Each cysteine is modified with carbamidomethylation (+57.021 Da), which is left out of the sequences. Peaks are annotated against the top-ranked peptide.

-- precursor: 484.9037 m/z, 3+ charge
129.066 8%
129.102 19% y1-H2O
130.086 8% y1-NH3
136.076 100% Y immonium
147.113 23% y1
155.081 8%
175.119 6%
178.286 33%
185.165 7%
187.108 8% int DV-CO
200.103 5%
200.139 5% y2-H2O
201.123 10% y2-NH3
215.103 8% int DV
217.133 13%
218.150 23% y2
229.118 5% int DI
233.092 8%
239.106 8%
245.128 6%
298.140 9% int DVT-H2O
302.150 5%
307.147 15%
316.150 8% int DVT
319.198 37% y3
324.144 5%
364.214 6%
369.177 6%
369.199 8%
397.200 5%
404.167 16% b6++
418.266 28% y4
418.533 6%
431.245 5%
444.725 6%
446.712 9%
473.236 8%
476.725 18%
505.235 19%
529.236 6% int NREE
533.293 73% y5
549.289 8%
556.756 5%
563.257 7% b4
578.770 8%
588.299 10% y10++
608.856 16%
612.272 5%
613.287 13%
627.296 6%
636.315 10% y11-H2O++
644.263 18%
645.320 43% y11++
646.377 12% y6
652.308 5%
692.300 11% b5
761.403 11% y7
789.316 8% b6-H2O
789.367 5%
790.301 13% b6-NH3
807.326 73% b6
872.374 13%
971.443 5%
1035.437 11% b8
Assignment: YNREEDIDVTAK (confidence 99%)
Molecular formula: C61H97N17O24; Monoisotopic mass: 1451.6892 Da; Intensity explained: 64%; Bond coverage: 10 of 11; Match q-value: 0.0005; Protein: Uncharacterized chaperone protein YegD (yegD, P36928); Species: Escherichia coli; Precursor neutral mass: 1451.689 Da

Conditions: Sample from Escherichia coli. Conditions of this sample: run type: fraction series; strain: K12; material: affinity pull-down eluate from cell lysate; genotype: SPA-tagged rpoB; treatment: anti-FLAG pull-down, bait RpoB; extract: sulfo-SDA crosslinked tryptic peptides, peptide size exclusion fraction; fraction: SEC fraction 11. The digest was prepared with trypsin. Instrument = Orbitrap Fusion Lumos.